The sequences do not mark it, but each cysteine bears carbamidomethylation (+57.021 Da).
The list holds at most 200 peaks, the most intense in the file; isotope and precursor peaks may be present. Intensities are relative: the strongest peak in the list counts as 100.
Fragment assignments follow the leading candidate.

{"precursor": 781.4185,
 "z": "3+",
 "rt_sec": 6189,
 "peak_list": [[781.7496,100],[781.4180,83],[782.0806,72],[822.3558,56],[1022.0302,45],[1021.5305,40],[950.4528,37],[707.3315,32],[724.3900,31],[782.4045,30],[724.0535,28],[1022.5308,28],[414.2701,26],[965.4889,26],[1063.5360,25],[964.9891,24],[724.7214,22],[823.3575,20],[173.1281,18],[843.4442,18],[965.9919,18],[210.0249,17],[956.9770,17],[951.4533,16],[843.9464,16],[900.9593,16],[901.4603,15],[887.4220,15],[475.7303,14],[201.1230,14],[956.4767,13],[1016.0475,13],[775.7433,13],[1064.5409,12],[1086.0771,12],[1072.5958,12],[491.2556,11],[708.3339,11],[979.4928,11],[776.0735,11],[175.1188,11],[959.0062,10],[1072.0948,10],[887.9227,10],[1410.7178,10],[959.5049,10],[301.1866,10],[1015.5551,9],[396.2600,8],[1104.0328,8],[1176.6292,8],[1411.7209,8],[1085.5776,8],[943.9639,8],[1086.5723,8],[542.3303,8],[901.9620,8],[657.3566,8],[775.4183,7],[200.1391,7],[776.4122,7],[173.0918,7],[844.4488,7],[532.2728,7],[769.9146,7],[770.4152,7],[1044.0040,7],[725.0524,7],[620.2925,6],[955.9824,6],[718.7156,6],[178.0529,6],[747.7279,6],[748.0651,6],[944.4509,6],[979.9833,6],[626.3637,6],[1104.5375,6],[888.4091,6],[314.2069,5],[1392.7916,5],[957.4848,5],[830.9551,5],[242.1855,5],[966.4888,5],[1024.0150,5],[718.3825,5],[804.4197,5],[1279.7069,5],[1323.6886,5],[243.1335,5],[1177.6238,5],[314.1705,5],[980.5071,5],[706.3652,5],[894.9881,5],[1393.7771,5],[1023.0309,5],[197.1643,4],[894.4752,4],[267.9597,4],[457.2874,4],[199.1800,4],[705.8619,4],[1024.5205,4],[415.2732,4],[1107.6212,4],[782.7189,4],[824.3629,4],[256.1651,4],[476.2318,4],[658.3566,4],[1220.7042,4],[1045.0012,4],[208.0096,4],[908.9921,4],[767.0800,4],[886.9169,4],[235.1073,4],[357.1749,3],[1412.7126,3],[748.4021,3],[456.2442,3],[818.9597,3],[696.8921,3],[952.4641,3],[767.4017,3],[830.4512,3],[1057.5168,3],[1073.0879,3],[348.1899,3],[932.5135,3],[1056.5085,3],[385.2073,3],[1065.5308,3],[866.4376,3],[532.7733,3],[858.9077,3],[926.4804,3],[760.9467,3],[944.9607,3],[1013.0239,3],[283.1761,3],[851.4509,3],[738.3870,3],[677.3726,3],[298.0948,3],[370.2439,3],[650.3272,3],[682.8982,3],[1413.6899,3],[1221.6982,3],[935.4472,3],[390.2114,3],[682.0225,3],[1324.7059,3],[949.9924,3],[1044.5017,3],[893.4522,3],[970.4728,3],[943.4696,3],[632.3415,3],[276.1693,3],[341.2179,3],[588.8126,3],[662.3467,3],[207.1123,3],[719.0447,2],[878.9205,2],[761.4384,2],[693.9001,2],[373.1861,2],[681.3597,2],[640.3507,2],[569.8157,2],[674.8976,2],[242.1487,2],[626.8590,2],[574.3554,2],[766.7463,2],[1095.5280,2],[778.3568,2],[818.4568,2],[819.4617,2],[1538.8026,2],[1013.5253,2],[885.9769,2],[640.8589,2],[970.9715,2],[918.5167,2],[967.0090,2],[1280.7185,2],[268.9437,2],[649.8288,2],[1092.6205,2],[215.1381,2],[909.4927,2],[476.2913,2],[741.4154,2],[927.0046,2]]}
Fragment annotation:
* 175.1188 = y1 +R
* 390.2114 = y3 +SQ
* 491.2556 = y4 +T
* 620.2925 = y5 +E
* 707.3315 = y6 +S
* 822.3558 = y7 +D
* 950.4528 = y8 +K
* 475.7303 = y8(2+)
* 1063.5360 = y9 +L
* 532.2728 = y9(2+)
* 1176.6292 = y10 +L
* 588.8126 = y10(2+)
* 1323.6886 = y11 +F
* 662.3467 = y11(2+)
* 1410.7178 = y12 +S
* 705.8619 = y12(2+)
* 1538.8026 = y13 +K
* 769.9146 = y13(2+)
* 843.4442 = y14(2+) +F
* 900.9593 = y15(2+) +D
* 964.9891 = y16(2+) +Q
* 1021.5305 = y17(2+) +L
* 681.3597 = y17(3+)
* 1085.5776 = y18(2+) +K
* 724.0535 = y18(3+)
* 747.7279 = y19(3+) +A
* 173.0918 = b2 +TA
* 301.1866 = b3 +K
* 414.2701 = b4 +L
* 542.3303 = b5 +Q
* 657.3566 = b6 +D
* 804.4197 = b7 +F
* 932.5135 = b8 +K
* 1279.7069 = b11 +SFL
* 640.3507 = b11(2+)
* 1392.7916 = b12 +L
* 696.8921 = b12(2+)
* 760.9467 = b13(2+) +K
* 818.4568 = b14(2+) +D
* 373.1861 = y3-17
* 955.9824 = y16-18(2+)
* 956.4767 = y16-17(2+)
* 1013.0239 = y17-17(2+)
* 283.1761 = b3-18
* 396.2600 = b4-18
* 775.4183 = precursor-18(3+)
* 775.7433 = precursor-17(3+)
* 781.4180 = precursor(3+)
* 200.1391 = int(AK)
* 207.1123 = int(SF-28)
* 235.1073 = int(SF)
* 242.1487 = int(LQ)
* 242.1855 = int(KL)
* 276.1693 = int(FK)
* 348.1899 = int(SFL)
* 357.1749 = int(LQD)
* 370.2439 = int(KLQ)
* 415.2732 = b4 iso1
* 476.2318 = y8(2+) iso1
* 532.7733 = y9(2+) iso1
* 658.3566 = b6 iso1
* 706.3652 = y12(2+) iso1
* 708.3339 = y6 iso1
* 724.3900 = y18(3+) iso1
* 724.7214 = y18(3+) iso2
* 725.0524 = y18(3+) iso3
* 748.0651 = y19(3+) iso1
* 748.4021 = y19(3+) iso2
* 770.4152 = y13(2+) iso1
* 776.0735 = precursor-17(3+) iso1
* 776.4122 = precursor-17(3+) iso2
* 781.7496 = precursor(3+) iso1
* 782.0806 = precursor(3+) iso2
* 818.9597 = b14(2+) iso1
* 819.4617 = b14(2+) iso2
* 823.3575 = y7 iso1
* 824.3629 = y7 iso2
* 843.9464 = y14(2+) iso1
* 844.4488 = y14(2+) iso2
* 901.4603 = y15(2+) iso1
* 901.9620 = y15(2+) iso2
* 951.4533 = y8 iso1
* 952.4641 = y8 iso2
* 956.9770 = y16-17(2+) iso1
* 957.4848 = y16-17(2+) iso2
* 965.4889 = y16(2+) iso1
* 965.9919 = y16(2+) iso2
* 966.4888 = y16(2+) iso3
* 1013.5253 = y17-17(2+) iso1
* 1022.0302 = y17(2+) iso1
* 1022.5308 = y17(2+) iso2
* 1023.0309 = y17(2+) iso3
* 1064.5409 = y9 iso1
* 1086.0771 = y18(2+) iso1
* 1086.5723 = y18(2+) iso2
* 1177.6238 = y10 iso1
* 1280.7185 = b11 iso1
* 1411.7209 = y12 iso1
* 1412.7126 = y12 iso2
Best candidate: TAKLQDFKSFLLKDSETSQR [99%]
Modifications: none
Mass error: +2.5 ppm
Explained intensity: 72%
Cleavages seen: 18 of 19
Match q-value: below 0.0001
Neutral mass: 2341.234 Da

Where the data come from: The study's record names Homo sapiens and Mus musculus. Enzyme used for proteolysis: trypsin. The instrument in this experiment was Q Exactive.